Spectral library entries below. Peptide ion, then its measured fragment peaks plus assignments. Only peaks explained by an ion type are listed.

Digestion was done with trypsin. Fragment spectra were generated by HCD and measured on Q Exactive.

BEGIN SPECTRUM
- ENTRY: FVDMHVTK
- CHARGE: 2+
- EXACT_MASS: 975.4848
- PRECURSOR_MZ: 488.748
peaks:
72.0813 ... 28 <immonium V>
74.0606 ... 7 <immonium T>
84.0812 ... 18 <immonium K-17>
104.0530 ... 2 <immonium M>
110.0714 ... 16 <immonium H>
120.0808 ... 100 <immonium F>
129.1022 ... 17 <y1-18>
130.0861 ... 7 <y1-17>
147.1126 ... 13 <y1>
173.1282 ... 6 <int VT-28>
201.1230 ... 4 <int VT>
209.1395 ... 2 <int HV-28>
219.1489 ... 44 <a2>
237.1338 ... 4 <int HV>
247.1437 ... 5 <b2>
248.1597 ... 4 <y2>
269.1062 ... 2 <int MH>
347.2280 ... 3 <y3>
362.1711 ... 2 <b3>
368.1746 ... 2 <int MHV>
384.1329 ... 19 <int DMH>
415.2151 ... 2 <y7^2>
483.2012 ... 10 <int VDMH>
484.2875 ... 4 <y4>
615.3275 ... 4 <y5>
730.3541 ... 13 <y6>
829.4222 ... 5 <y7>
END SPECTRUM
Est. probability: 0.99

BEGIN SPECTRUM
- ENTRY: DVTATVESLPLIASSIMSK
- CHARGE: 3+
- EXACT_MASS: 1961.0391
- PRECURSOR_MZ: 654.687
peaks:
145.0969 ... 5 <int TA-28>
147.1126 ... 5 <y1>
173.0919 ... 7 <int TA>
173.1282 ... 14 <int VT-28>
183.1490 ... 33 <int LP-28>
187.1075 ... 100 <a2>
201.1230 ... 16 <int VT>
211.1437 ... 34 <int LP>
215.1023 ... 38 <b2>
216.1340 ... 5 <y2-18>
229.1179 ... 8 <int VE>
234.1444 ... 19 <y2>
256.1287 ... 15 <int TAT-18>
274.1391 ... 8 <int TAT>
288.1552 ... 4 <a3>
298.1393 ... 33 <b3-18>
312.1545 ... 6 <int TVE-18>
316.1497 ... 21 <b3>
324.2277 ... 12 <int LPL>
330.1656 ... 6 <int TVE>
359.1920 ... 6 <a4>
365.1847 ... 24 <y3>
369.1765 ... 17 <b4-18>
387.1866 ... 7 <b4>
395.2642 ... 7 <int PLIA>
470.2245 ... 17 <b5-18>
478.2688 ... 9 <y4>
488.2348 ... 9 <b5>
523.7989 ... 18 <y10^2>
565.3005 ... 16 <y5>
569.2921 ... 12 <b6-18>
587.3024 ... 4 <b6>
652.3323 ... 37 <y6>
698.3334 ... 6 <b7-18>
723.3694 ... 63 <y7>
785.3654 ... 11 <b8-18>
836.4534 ... 49 <y8>
898.4487 ... 8 <b9-18>
949.5390 ... 14 <y9>
1046.5903 ... 67 <y10>
1159.6689 ... 4 <y11>
1246.7073 ... 6 <y12>
1375.7411 ... 5 <y13>
END SPECTRUM
Est. probability: 0.99